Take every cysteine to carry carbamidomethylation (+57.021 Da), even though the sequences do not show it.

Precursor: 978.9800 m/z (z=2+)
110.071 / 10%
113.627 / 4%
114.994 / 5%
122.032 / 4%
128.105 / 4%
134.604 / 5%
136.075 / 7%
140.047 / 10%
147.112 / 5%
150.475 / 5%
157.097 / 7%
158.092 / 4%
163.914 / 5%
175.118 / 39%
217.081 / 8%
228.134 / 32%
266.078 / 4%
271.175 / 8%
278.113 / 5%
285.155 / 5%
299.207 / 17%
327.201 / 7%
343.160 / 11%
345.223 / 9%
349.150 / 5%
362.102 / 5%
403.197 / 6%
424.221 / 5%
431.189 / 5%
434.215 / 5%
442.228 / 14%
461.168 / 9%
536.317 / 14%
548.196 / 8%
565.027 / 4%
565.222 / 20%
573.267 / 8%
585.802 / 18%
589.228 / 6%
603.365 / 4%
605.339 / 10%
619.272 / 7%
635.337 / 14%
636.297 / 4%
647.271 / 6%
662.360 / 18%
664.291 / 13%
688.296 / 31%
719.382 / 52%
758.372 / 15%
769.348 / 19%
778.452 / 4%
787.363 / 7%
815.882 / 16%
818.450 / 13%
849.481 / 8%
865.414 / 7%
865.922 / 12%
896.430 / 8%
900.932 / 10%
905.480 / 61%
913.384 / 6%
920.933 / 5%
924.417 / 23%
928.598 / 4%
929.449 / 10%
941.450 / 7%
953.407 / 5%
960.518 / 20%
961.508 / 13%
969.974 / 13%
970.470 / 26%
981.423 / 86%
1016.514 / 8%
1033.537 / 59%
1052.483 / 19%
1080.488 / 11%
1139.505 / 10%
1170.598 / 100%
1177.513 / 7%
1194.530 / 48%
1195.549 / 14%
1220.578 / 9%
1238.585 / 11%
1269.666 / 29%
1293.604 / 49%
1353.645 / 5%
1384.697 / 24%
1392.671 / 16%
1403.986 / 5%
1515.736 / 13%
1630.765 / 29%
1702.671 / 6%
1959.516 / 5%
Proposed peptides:
1) VGAVDMDVHQSVGGPYGIR | 99%
Modified residues: none
Formula: C84H133N25O27S
Backbone bonds with an ion: 16 of 18
Source protein: protein disulfide-isomerase (LOC116298807, A0A6P8I3T1)
Location: 77-95
Precursor neutral mass: 1955.945 Da
Fragment matches: [(175.12, "y1"), (345.22, "y3"), (605.34, "y5"), (662.36, "y6"), (719.38, "y7"), (818.45, "y8"), (905.48, "y9"), (1033.54, "y10"), (1170.60, "y11"), (585.80, "y11++"), (1269.67, "y12"), (635.34, "y12++"), (1384.70, "y13"), (1515.74, "y14"), (758.37, "y14++"), (1630.77, "y15"), (815.88, "y15++"), (865.41, "y16++"), (900.93, "y17++"), (929.45, "y18++"), (157.10, "b2"), (228.13, "b3"), (327.20, "b4"), (442.23, "b5"), (573.27, "b6"), (688.30, "b7"), (787.36, "b8"), (924.42, "b9"), (1052.48, "b10"), (1139.51, "b11"), (1238.59, "b12"), (158.09, "y1-NH3"), (271.18, "y2-NH3"), (1016.51, "y10-NH3"), (920.93, "y18-NH3++"), (424.22, "b5-H2O"), (769.35, "b8-H2O"), (1220.58, "b12-H2O"), (299.21, "a4"), (896.43, "a9"), (969.97, "parent-H2O++"), (970.47, "parent-NH3++"), (343.16, "internal-GAVD"), (362.10, "internal-DMD"), (461.17, "internal-VDMD"), (110.07, "immonium H"), (136.08, "immonium Y"), (865.92, "y16++ isotope")]
Further peaks fit a co-eluting peptide: SEYNAVVNVPDTNYSER, charge 2, m/z 978.95; its peaks: b2 217.08, b5 565.22, b6 664.29, y8 981.42, y9 1080.49, y10 1194.53, y11 1293.60, y12 1392.67

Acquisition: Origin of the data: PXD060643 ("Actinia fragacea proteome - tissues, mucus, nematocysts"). Organism of origin: Actinia fragacea. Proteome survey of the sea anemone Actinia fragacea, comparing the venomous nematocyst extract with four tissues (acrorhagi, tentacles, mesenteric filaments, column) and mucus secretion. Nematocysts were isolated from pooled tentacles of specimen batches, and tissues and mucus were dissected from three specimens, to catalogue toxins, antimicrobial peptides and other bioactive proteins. Sample details: material: nematocysts; extract: SDT buffer protein extract, trypsin digest. Digestion enzyme: trypsin. Acquired on Q Exactive HF.